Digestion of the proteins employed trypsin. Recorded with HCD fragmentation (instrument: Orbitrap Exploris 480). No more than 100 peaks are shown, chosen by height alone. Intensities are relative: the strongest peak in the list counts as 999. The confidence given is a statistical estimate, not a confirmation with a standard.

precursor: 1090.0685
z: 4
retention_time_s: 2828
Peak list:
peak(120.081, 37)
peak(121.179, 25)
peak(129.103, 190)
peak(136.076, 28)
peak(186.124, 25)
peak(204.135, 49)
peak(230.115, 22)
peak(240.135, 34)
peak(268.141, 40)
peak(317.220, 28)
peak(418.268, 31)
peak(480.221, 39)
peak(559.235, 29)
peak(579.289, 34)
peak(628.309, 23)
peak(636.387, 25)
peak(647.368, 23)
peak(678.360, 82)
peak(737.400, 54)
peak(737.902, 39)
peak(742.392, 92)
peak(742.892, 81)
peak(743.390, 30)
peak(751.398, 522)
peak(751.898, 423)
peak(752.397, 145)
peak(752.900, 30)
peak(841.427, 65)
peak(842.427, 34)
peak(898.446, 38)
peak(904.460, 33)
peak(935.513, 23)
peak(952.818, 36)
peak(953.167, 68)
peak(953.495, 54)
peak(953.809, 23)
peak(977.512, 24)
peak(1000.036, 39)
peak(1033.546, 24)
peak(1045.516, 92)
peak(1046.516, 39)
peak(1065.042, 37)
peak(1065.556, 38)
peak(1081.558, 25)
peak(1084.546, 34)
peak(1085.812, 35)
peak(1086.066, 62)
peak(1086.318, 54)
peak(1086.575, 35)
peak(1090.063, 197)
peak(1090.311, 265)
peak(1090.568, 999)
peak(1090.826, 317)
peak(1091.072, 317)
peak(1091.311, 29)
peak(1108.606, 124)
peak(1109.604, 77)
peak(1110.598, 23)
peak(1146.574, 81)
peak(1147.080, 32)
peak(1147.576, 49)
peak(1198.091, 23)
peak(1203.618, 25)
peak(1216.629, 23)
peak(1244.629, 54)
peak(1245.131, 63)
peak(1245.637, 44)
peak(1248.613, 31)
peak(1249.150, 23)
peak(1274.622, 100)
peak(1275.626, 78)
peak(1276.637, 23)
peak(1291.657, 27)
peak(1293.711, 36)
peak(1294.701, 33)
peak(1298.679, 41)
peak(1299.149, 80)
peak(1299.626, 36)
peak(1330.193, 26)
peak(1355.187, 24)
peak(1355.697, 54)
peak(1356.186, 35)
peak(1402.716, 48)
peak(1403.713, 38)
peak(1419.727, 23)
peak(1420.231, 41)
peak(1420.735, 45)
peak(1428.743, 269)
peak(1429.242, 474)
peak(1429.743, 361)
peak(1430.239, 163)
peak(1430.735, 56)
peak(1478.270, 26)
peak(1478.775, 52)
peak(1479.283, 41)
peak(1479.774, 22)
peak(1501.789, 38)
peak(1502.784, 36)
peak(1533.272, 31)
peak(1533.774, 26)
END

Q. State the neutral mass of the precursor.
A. First m/z − 1.00728, then × 4: 4356.245 Da.

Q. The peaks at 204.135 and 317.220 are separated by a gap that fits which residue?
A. Gap: 113.085 | Match: leucine or isoleucine (L/I) | Residue mass: 113.084

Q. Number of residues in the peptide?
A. 40 amino acid residues.

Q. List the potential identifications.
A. (-17.03)-QRPDVVYGFTQKVPTGLGAMYLTVNETDGKPFEVFATIGK
How sure: 99%

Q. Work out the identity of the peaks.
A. 1090.568 [parent^4+ 2nd isotope]; 751.398 [b13^2+]; 1429.242 [y27^2+ isotope]; 751.898 [b13^2+ isotope]; 1429.743 [y27^2+ 2nd isotope]; 1090.826 [parent^4+ 3rd isotope]; 1428.743 [y27^2+]; 1090.311 [parent^4+ isotope]; 1090.063 [parent^4+]; 129.103 [y1-18]; 1430.239 [y27^2+ 3rd isotope]; 752.397 [b13^2+ 2nd isotope]; 1108.606 [y10]; 1274.622 [b11]; 1045.516 [b9]; 742.392 [b13-18^2+]; 678.360 [b6]; 742.892 [b13-18^2+ isotope]; 1146.574 [b10]; 1275.626 [b11 isotope]; 1109.604 [y10 isotope]; 841.427 [b7]; 1245.131 [y23^2+ isotope]; 1086.066 [parent-17^4+ isotope]; 1244.629 [y23^2+]; 1086.318 [parent-17^4+ 2nd isotope]; 1478.775 [y28^2+ isotope]; 204.135 [y2]; 1147.576 [b10 isotope]; 1402.716 [b12]; 1420.735 [y27-18^2+ 2nd isotope]; 1245.637 [y23^2+ 2nd isotope]; 1479.283 [y28^2+ 2nd isotope]; 1420.231 [y27-18^2+ isotope]; 268.141 [b2]; 480.221 [b4]; 1046.516 [b9 isotope]; 898.446 [b8]; 1501.789 [b13]; 1403.713 [b12 isotope]; 1065.042 [b20^2+]; 120.081 [imm F]; 952.818 [y27^3+]; 1293.711 [y12]; 1502.784 [b13 isotope]; 1086.575 [parent-17^4+ 3rd isotope]; 1085.812 [parent-17^4+]; 842.427 [b7 isotope]; 579.289 [b5]; 418.268 [y4]; 743.390 [b13-18^2+ 2nd isotope]; 752.900 [b13^2+ 3rd isotope]; 317.220 [y3]; 136.076 [imm Y]; 1478.270 [y28^2+]; 186.124 [y2-18]; 1033.546 [y19^2+]; 1419.727 [y27-18^2+]; 935.513 [b17^2+]; 1276.637 [b11 2nd isotope]; 647.368 [y12^2+]; 230.115 [internal TQ]; 1479.774 [y28^2+ 3rd isotope]

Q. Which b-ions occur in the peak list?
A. b2, b4, b5, b6, b7, b8, b9, b10, b11, b12, b13, b17 and b20.

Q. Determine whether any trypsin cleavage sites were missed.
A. It contains 1, located after K12.

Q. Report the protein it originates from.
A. Vitamin B12-dependent ribonucleotide reductase (DVU_3379, Q725P5, Nitratidesulfovibrio vulgaris), residues 631 to 670.

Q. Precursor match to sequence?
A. Theory gives m/z 1090.0608; the error is then +7.1 ppm.